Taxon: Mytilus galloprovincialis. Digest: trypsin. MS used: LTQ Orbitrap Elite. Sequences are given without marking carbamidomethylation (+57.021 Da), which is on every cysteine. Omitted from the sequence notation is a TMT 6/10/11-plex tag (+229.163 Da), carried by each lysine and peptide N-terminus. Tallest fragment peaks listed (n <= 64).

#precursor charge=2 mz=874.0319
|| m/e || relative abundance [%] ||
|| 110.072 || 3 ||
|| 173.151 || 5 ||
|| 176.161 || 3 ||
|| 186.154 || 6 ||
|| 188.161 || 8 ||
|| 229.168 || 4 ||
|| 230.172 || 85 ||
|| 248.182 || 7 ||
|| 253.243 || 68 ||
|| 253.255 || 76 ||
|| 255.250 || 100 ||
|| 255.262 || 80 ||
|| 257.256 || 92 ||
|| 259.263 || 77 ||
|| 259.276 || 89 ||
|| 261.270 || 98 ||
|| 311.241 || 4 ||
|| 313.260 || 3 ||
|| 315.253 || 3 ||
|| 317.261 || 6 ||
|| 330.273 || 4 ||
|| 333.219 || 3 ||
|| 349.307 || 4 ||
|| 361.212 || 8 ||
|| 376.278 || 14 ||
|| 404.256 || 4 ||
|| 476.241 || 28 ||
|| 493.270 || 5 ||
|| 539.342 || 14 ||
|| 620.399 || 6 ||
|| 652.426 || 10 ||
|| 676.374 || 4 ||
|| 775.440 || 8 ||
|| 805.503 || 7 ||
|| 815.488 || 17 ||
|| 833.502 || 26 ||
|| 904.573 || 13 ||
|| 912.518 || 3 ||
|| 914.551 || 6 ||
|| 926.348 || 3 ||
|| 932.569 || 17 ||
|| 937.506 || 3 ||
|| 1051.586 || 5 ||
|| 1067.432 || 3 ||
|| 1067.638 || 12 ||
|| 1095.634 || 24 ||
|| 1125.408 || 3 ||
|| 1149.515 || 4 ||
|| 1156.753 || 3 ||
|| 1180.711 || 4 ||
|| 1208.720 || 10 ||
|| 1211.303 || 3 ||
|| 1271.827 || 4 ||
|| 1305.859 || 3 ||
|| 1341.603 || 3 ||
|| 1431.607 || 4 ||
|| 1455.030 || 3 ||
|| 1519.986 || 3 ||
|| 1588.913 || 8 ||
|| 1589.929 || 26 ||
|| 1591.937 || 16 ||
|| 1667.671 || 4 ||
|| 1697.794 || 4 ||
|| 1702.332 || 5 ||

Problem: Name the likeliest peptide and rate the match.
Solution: MDKVYLYK (very strong, 99%)

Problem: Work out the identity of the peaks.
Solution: 230.172 whole tag; 476.241 b2; 833.502 b3; 1095.634 b5; 815.488 y4; 932.569 b4; 539.342 y2; 376.278 y1; 904.573 a4; 1067.638 a5; 1208.720 b6; 652.426 y3; 361.212 b1; 805.503 a3; 914.551 y5; 1271.827 y6; 333.219 a1

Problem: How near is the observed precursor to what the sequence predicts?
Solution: The m/z should be 874.0252 in theory, so the error is +7.7 ppm.

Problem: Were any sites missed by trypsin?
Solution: Total missed: 1 (after K3).